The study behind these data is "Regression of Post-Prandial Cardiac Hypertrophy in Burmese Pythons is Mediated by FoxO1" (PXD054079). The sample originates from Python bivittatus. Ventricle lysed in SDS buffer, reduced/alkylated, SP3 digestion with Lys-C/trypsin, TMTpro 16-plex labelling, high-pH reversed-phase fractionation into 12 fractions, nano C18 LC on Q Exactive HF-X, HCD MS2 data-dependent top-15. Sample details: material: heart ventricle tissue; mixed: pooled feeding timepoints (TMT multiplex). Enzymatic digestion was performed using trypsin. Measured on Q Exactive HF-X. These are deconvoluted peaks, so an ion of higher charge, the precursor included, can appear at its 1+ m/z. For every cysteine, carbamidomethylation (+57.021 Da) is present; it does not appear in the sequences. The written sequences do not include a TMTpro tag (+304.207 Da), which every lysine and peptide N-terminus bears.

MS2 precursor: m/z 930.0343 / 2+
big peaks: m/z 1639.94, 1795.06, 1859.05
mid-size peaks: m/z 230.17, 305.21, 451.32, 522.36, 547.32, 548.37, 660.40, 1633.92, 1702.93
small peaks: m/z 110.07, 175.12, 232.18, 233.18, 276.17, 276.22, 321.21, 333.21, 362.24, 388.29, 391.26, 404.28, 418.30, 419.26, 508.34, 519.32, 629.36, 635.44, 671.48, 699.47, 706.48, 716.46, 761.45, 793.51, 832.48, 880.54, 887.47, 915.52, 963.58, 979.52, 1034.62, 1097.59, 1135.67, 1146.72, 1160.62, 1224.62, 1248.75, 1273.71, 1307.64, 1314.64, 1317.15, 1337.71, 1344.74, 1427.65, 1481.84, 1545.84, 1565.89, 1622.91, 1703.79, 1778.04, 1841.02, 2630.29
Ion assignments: {"y1": 451.32, "y2": 522.36, "y3": 635.44, "y4": 706.48, "y5": 793.51, "y6": 880.54, "b1": 419.26, "b2": 547.32, "b3": 660.40, "b4": 761.45, "b5": 832.48, "b6": 979.52, "b9": 1224.62, "b10": 1337.71, "y7-CH4SO": 963.58, "y8-CH4SO": 1034.62, "y9-CH4SO": 1135.67, "y10-CH4SO": 1248.75, "b6-CH4SO": 915.52, "b9-CH4SO": 1160.62, "b10-CH4SO": 1273.71, "b11-CH4SO": 1344.74, "a1": 391.26, "a2": 519.32, "prec": 1859.05, "intact tag": 305.21}
Proposed peptide: NQLTAM(+15.99)SSALAK
Conf.: very strong
Mods: oxidation on M6
Error: +3.3 ppm
Explained intensity: 40%
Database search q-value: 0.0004